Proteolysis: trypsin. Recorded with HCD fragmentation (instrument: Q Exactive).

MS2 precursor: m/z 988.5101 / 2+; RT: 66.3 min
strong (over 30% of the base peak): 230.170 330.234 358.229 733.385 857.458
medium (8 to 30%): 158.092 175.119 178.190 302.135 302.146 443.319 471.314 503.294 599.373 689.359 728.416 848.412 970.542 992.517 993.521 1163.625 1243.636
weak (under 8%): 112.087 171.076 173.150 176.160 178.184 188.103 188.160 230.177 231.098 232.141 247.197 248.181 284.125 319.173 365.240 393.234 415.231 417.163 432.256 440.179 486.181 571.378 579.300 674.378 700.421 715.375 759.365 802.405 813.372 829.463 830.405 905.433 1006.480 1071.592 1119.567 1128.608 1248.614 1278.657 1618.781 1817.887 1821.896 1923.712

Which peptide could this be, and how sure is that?
[+229.1629]-QIQEEITGN[+0.9840]TEALSGR
Confidence in the match: secure, 99%

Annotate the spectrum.
112.087 [imm R-NH3], 158.092 [y1-NH3+], 175.119 [y1+], 230.170 [tag ion], 231.098 [int TE], 232.141 [y2+], 284.125 [int TEA-H2O], 302.135 [int TEA], 302.146 [y3-NH3+], 319.173 [y3+], 330.234 [a1+], 358.229 [b1+], 415.231 [y4-NH3+], 417.163 [int N[+0.9840]TEA], 432.256 [y4+], 443.319 [a2+], 471.314 [b2+], 503.294 [y5+], 571.378 [a3+], 599.373 [b3+], 700.421 [a4+], 715.375 [y7-H2O+], 728.416 [b4+], 733.385 [y7+], 829.463 [a5+], 830.405 [y8-H2O+], 848.412 [y8+], 857.458 [b5+], 905.433 [y9+], 970.542 [b6+], 1006.480 [y10+], 1071.592 [b7+], 1119.567 [y11+], 1128.608 [b8+], 1243.636 [b9+], 1248.614 [y12+], 1618.781 [y15+]